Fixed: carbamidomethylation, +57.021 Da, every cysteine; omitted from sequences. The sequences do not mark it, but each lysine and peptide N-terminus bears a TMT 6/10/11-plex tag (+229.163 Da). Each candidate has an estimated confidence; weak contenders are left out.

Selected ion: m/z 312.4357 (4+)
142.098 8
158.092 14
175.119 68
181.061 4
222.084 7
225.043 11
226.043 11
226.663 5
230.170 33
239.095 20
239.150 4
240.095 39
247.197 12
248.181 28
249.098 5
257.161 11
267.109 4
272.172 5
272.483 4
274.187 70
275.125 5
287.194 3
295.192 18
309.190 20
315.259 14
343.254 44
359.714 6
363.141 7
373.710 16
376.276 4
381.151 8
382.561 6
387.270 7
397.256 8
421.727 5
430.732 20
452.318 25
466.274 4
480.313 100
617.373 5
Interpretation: LHHENIVR - very strong
Monoisotopic mass: 1245.7145 Da
Share of listed intensity explained: 70%
Taxon: Homo sapiens
Stretches of unproven order: none
Labelled peaks: y1 = 175.12, y2 = 274.19, y3 = 387.27, b1 = 343.25, b2 = 480.31, b3 = 617.37, b3^2 = 309.19, b4^2 = 373.71, b5^2 = 430.73, y1-17 = 158.09, y2-17 = 257.16, b5-18^2 = 421.73, a1 = 315.26, a2 = 452.32, internal-HE-18 = 249.10, internal-HE = 267.11, internal-HH = 275.13, internal-HEN-18 = 363.14, internal-HEN = 381.15, cleaved tag = 230.17

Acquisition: Organism: Homo sapiens. Experimental condition: material: lung tissue; clinical group: never-smoker lung adenocarcinoma without EGFR or ALK alteration; extract: tryptic peptides, high-pH reversed-phase fraction, global proteome; fraction: 15. Digestion protease: trypsin. Fragment spectra were generated by HCD and measured on Q Exactive.